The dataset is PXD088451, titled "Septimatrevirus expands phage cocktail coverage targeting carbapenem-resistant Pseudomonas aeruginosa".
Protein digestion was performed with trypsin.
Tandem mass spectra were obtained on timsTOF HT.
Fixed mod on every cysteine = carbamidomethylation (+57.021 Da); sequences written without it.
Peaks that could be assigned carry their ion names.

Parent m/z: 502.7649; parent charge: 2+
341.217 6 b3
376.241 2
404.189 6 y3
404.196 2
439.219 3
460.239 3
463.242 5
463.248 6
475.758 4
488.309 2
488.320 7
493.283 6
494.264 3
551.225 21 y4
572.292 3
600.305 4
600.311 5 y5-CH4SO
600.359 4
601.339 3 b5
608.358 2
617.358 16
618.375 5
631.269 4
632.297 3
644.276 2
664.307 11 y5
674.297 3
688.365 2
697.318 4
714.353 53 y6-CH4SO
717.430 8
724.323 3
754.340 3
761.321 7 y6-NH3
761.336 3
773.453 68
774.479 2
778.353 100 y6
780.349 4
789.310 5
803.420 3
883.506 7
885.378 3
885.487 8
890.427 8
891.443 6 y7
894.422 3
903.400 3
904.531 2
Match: LINLM[+15.9949]NDR
Confidence: near certain
Modified residues: oxidation on M5; Molecular formula: C41H73N13O14S; Precursor mass error: +3.2 ppm; Share of listed intensity explained: 49%; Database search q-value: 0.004; Protein match: Uncharacterized protein (A0A6M4B741); Residues: 479-486; Observed mass: 1003.515 Da; Termini: one end was not made by the enzyme; Order not shown by the fragments: N6-R8